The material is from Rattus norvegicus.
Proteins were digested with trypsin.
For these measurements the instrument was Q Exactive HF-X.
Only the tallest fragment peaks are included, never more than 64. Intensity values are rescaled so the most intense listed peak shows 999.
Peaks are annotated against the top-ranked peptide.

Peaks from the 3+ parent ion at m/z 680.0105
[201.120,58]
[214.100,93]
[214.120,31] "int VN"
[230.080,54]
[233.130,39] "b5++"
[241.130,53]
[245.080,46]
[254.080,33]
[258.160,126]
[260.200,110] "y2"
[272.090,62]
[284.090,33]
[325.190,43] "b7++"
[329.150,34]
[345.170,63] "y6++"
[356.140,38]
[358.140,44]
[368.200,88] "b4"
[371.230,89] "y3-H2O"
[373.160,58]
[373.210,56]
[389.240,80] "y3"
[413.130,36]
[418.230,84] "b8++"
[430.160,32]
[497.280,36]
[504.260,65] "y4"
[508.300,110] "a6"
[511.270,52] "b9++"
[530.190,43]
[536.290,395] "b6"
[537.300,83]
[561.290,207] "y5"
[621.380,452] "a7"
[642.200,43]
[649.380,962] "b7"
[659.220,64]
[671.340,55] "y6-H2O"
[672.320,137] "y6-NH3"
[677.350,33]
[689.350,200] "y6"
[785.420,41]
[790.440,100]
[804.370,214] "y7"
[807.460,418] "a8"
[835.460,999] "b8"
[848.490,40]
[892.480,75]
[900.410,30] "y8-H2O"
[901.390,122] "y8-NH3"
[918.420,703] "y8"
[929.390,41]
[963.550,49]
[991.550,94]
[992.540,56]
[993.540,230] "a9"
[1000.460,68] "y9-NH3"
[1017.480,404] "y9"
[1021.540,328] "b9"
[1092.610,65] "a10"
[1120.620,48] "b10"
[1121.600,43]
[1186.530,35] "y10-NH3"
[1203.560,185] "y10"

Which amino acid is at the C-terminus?
Lysine, written K.

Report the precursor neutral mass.
In daltons, 2037.010, from (m/z − 1.00728) × 3.

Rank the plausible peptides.
RGPGPALWWVNDQGDEIK
Match probability: 0.99

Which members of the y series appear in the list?
y2, y3, y4, y5, y6, y7, y8, y9 and y10.

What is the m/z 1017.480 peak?
The signal at m/z 1017.480 corresponds to y9, namely the last 9 residues (VNDQGDEIK), charge 1+.

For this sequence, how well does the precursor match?
The calculated value is m/z 680.0096, and the resulting error is +1.4 ppm.